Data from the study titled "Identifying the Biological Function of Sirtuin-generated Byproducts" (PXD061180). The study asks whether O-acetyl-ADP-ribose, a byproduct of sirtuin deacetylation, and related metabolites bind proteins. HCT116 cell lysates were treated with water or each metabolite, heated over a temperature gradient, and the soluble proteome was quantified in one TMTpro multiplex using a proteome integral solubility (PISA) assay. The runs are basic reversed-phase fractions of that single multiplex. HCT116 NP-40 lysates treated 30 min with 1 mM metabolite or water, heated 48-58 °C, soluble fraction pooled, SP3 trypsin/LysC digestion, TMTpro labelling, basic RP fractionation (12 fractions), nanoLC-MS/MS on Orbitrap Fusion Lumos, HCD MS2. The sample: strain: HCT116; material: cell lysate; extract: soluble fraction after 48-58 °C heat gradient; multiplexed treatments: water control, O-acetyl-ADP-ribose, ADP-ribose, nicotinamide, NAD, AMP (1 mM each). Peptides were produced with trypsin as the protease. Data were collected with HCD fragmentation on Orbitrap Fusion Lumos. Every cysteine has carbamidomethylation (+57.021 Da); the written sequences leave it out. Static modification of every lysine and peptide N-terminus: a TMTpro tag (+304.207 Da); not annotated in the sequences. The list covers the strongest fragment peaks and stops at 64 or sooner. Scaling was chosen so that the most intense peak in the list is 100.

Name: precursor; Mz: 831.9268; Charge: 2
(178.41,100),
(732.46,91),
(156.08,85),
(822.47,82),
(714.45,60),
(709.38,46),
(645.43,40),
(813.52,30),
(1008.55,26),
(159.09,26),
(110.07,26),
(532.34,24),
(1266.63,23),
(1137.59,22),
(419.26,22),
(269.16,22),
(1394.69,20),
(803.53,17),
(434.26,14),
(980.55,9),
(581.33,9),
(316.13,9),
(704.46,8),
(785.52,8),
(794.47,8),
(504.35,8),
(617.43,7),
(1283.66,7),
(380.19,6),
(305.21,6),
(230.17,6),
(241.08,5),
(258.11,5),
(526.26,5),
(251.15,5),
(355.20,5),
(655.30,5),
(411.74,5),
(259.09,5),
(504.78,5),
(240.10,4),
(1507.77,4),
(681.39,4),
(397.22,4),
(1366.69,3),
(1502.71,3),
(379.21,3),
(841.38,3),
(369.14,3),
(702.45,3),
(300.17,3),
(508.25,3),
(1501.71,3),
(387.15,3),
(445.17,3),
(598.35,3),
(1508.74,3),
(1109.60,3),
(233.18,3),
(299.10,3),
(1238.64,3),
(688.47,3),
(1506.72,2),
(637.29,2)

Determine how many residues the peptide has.
10 amino acid residues.

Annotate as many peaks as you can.
y1 +H 156.08
y2 +L 269.16
y3 +Q 397.22
y4 +E 526.26
y5 +E 655.30
y6 +W 841.38
b1 +E 434.26
b2 +F 581.33
b3 +Q 709.38
b4 +L 822.47
b5 +W 1008.55
b6 +E 1137.59
b7 +E 1266.63
b8 +Q 1394.69
b9 +L 1507.77
y2-H2O 251.15
y3-H2O 379.21
y3-NH3 380.19
y4-H2O 508.25
y5-H2O 637.29
a3 681.39
a4 794.47
a5 980.55
a6 1109.60
a7 1238.64
a8 1366.69
internal-EQ-H2O 240.10
internal-EE-H2O 241.08
internal-EQ 258.11
internal-EE 259.09
internal-LW 300.17
internal-WE 316.13
internal-EEQ-H2O 369.14
internal-EEQ 387.15
internal-WEE 445.17
imm. H 110.07
imm. W 159.09
cleaved tag 305.21

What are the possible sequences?
EFQLWEEQLH
Reliability: 99%

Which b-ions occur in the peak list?
b1, b2, b3, b4, b5, b6, b7, b8 and b9.

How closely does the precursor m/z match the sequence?
That is an error of +1.0 ppm, since the calculated m/z is 831.9260.

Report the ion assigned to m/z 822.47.
The ion at m/z 822.47 is b4, corresponding to the first 4 residues (EFQL), charge 1+.

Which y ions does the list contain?
y1, y2, y3, y4, y5 and y6.